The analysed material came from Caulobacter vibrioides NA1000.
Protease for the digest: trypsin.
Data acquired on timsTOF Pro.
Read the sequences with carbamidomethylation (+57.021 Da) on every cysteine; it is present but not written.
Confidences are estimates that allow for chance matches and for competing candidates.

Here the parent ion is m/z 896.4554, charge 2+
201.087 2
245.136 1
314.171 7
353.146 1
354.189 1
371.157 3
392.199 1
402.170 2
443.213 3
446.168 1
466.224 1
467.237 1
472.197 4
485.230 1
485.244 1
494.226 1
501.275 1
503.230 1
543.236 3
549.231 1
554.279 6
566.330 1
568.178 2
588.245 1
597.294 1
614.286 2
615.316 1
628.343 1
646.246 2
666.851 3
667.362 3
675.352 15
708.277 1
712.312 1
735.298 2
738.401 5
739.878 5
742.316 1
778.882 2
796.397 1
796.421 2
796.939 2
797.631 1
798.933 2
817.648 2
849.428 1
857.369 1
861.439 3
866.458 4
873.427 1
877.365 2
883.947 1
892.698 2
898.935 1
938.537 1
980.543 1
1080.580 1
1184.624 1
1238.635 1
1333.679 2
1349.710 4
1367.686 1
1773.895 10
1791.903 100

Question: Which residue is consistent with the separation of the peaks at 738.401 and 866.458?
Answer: The two peaks differ by 128.057; this matches glutamine (Q), residue mass 128.059.

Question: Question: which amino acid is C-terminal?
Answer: R = arginine.

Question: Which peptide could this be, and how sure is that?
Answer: AELEPGDTLQAIQNHR
Posterior probability: 99%

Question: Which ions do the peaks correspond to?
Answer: b2 at 201.087; b3 at 314.171; int PGDT at 371.157; b4 at 443.213; y4 at 554.279; b6 at 597.294; y5 at 667.362; y12 2+ at 675.352; b7 at 712.312; y6 at 738.401; y13 2+ at 739.878; y14 2+ at 796.421; y7-NH3 at 849.428; y7 at 866.458; y9 at 1080.580; b12 at 1238.635; y12 at 1349.710; precursor at 1791.903

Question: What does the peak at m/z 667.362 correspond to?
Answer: You are looking at y5 at m/z 667.362, which corresponds to the last 5 residues (IQNHR), charge 1+.

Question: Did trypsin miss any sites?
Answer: No site was missed.